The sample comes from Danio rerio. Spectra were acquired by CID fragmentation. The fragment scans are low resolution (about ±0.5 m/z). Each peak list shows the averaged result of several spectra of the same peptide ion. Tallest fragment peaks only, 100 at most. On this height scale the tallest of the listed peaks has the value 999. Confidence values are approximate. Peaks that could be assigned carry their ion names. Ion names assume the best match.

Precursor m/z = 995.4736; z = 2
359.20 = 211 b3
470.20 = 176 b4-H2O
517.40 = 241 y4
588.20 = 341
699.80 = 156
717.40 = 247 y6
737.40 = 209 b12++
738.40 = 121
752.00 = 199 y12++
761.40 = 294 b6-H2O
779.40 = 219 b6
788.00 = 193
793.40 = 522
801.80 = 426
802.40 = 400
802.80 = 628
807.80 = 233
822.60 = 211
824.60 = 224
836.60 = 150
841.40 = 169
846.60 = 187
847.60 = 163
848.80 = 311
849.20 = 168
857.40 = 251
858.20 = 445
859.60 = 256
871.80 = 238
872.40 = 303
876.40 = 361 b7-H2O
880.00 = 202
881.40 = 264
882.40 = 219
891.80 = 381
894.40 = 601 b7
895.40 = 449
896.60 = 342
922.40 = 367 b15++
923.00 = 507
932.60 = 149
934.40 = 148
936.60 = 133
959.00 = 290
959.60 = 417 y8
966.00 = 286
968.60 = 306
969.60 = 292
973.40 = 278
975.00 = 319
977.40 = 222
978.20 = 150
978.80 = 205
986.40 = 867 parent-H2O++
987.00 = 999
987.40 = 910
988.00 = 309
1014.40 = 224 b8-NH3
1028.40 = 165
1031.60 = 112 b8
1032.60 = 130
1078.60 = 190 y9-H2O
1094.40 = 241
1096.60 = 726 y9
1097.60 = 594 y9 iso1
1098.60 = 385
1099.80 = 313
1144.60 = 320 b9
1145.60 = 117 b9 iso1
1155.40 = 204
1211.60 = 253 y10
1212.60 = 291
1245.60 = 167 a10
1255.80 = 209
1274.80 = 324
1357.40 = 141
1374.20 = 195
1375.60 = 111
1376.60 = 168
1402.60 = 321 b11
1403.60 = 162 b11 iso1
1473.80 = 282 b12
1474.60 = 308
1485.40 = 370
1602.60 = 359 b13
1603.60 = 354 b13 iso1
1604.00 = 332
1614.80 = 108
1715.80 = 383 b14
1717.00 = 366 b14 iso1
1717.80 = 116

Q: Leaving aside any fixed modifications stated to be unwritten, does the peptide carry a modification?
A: No, none.

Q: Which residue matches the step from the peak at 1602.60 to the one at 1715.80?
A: The step is 113.20; leucine or isoleucine (L/I) has residue mass 113.08 and matches it.

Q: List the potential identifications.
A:
1) TKEEQYDHLEEAEIQK 0.99